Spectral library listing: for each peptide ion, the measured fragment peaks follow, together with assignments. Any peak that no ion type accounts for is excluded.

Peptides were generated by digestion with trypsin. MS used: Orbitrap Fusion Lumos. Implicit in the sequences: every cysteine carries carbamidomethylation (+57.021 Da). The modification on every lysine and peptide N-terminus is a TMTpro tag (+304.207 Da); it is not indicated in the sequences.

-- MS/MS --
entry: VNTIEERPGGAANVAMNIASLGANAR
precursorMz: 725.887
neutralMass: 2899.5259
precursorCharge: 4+
mz                  relative abundance  Ion
-----------------------------------------------------------
807.430             1.00                b13++
759.408             0.54                y8
892.482             0.51                b15++
488.257             0.31                y5
688.371             0.30                y7
856.964             0.24                b14++
1015.026            0.20                b17++
750.413             0.19                b12++
601.339             0.16                y6
619.373             0.11                b3
986.542             0.11                y10
958.008             0.09                b16++
573.825             0.09                b7++
642.352             0.06                b9-NH3++
246.091             0.05                internal MN
431.234             0.05                y4
404.283             0.04                b1
1117.580            0.04                y11
468.220             0.04                internal PGGAAN
Probability: 99%

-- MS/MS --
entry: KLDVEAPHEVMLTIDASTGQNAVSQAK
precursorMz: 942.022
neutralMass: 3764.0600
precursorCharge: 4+
mz                  relative abundance  Ion
-----------------------------------------------------------
737.445             1.00                y4
451.319             0.57                y1
522.355             0.56                y2
767.764             0.51                b15+++ isotope
814.461             0.48                b9++
576.336             0.47                b10+++
864.000             0.35                b10++
836.514             0.35                y5
543.312             0.32                b9+++
767.429             0.32                b15+++
1151.143            0.28                b15++ isotope
620.016             0.27                b11+++
929.520             0.26                b11++
986.563             0.25                b12++ isotope
1027.580            0.23                b13-H2O++
791.443             0.22                b16+++ isotope
650.414             0.22                y3
632.889             0.20                b6++
1150.644            0.17                b15++
986.062             0.16                b12++
1264.771            0.15                b6
657.708             0.15                b12+++
749.945             0.14                b8++
1037.091            0.12                b13++ isotope
907.552             0.12                y6
1186.163            0.12                b16++
791.108             0.10                b16+++
483.317             0.10                b3++
1021.590            0.09                y7
1193.732            0.08                b5
305.214             0.08                cleaved tag
1084.627            0.07                b14-H2O++ isotope
1036.589            0.06                b13++
1084.118            0.05                b14-H2O++
1230.179            0.05                b17++ isotope
1206.680            0.05                y9
1307.714            0.04                y10
1220.662            0.04                b17-H2O++
287.134             0.04                internal TGQ
186.087             0.03                internal GQ
371.165             0.03                internal GQNA
285.155             0.03                internal NAV
216.097             0.03                internal SQ
1229.672            0.03                b17++
300.129             0.03                internal GQN
Probability: 99%